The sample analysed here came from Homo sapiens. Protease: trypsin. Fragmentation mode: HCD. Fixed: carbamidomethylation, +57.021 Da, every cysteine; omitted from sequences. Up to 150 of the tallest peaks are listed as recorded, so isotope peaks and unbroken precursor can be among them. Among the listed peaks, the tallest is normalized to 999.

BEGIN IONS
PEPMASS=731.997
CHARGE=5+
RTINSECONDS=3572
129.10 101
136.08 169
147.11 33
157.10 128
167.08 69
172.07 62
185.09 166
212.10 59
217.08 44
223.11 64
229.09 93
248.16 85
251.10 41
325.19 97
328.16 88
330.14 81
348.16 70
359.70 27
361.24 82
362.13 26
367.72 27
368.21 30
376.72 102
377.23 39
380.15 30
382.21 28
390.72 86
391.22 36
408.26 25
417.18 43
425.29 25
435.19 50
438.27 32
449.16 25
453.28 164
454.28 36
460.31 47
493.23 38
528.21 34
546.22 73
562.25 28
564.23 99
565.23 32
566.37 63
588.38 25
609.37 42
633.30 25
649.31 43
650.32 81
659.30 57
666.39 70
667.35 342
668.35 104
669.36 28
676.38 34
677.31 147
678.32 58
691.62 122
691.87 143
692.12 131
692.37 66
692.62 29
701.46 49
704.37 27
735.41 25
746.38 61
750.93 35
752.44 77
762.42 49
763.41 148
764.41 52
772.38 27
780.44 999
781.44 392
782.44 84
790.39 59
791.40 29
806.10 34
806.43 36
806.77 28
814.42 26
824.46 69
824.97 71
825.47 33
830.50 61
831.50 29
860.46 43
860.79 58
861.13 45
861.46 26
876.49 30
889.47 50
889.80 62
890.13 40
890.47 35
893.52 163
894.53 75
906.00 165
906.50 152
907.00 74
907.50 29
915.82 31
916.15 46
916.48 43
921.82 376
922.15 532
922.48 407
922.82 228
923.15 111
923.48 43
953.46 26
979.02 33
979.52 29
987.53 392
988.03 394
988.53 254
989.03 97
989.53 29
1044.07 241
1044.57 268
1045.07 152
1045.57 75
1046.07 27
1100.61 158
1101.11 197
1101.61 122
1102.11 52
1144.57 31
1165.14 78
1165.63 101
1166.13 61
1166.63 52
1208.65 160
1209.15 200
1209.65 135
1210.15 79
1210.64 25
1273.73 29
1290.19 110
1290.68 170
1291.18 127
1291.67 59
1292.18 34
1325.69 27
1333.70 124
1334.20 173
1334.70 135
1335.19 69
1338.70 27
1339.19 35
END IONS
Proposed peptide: NGGVKPNIIPSYSELIYYFRAPSMKELQVLTK
Assignment confidence: 0.99
Lower-ranked matches: n/a
Calculated mass: 3654.9484 Da | Intensity explained: 84% | Protein match: Xaa-Arg dipeptidase (PM20D2, Q8IYS1) | Organism: Homo sapiens | Precursor neutral mass: 3654.949 Da
Explained peaks: 147.11: y1, 248.16: y2, 361.24: y3, 460.31: y4, 588.38: y5, 701.46: y6, 830.50: y7, 1273.73: y11, 750.93: y13^2, 824.46: y14^2, 906.00: y15^2, 987.53: y16^2, 1044.07: y17^2, 1100.61: y18^2, 1165.14: y19^2, 1208.65: y20^2, 806.10: y20^3, 1290.19: y21^2, 860.46: y21^3, 1333.70: y22^2, 889.47: y22^3, 921.82: y23^3, 172.07: b2, 229.09: b3, 328.16: b4, 667.35: b7, 780.44: b8, 390.72: b8^2, 893.52: b9, 129.10: y1-18, 979.02: y16-17^2, 650.32: b7-17, 763.41: b8-17, 382.21: b8-17^2, 876.49: b9-17, 752.44: a8, 157.10: internal-GV, 167.08: internal-PS-18, 185.09: internal-PS, 212.10: internal-PN, 217.08: internal-SE, 223.11: internal-SY-28, 251.10: internal-SY, 325.19: internal-PNI, 348.16: internal-PSY, 362.13: internal-YSE-18, 380.15: internal-YSE, 435.19: internal-PSYS, 438.27: internal-PNII, 453.28: internal-KPNI, 493.23: internal-YSEL, 564.23: internal-PSYSE, 677.31: internal-PSYSEL, 136.08: imm. Y, 391.22: b8^2 isotope, 454.28: internal-KPNI isotope, 565.23: internal-PSYSE isotope, 668.35: b7 isotope, 669.36: b7 2nd isotope, 678.32: internal-PSYSEL isotope, 764.41: b8-17 isotope, 781.44: b8 isotope, 782.44: b8 2nd isotope, 806.43: y20^3 isotope, 806.77: y20^3 2nd isotope, 824.97: y14^2 isotope, 825.47: y14^2 2nd isotope, 831.50: y7 isotope, 860.79: y21^3 isotope, 861.13: y21^3 2nd isotope, 861.46: y21^3 3rd isotope, 889.80: y22^3 isotope, 890.13: y22^3 2nd isotope, 890.47: y22^3 3rd isotope, 894.53: b9 isotope, 906.50: y15^2 isotope, 907.00: y15^2 2nd isotope, 907.50: y15^2 3rd isotope, 922.15: y23^3 isotope, 922.48: y23^3 2nd isotope, 922.82: y23^3 3rd isotope, 979.52: y16-17^2 isotope, 988.03: y16^2 isotope, 988.53: y16^2 2nd isotope, 989.03: y16^2 3rd isotope, 1044.57: y17^2 isotope, 1045.07: y17^2 2nd isotope, 1045.57: y17^2 3rd isotope, 1101.11: y18^2 isotope, 1101.61: y18^2 2nd isotope, 1102.11: y18^2 3rd isotope, 1165.63: y19^2 isotope, 1166.13: y19^2 2nd isotope, 1166.63: y19^2 3rd isotope, 1209.15: y20^2 isotope, 1209.65: y20^2 2nd isotope, 1210.15: y20^2 3rd isotope, 1290.68: y21^2 isotope, 1291.18: y21^2 2nd isotope, 1291.67: y21^2 3rd isotope, 1334.20: y22^2 isotope, 1334.70: y22^2 2nd isotope, 1335.19: y22^2 3rd isotope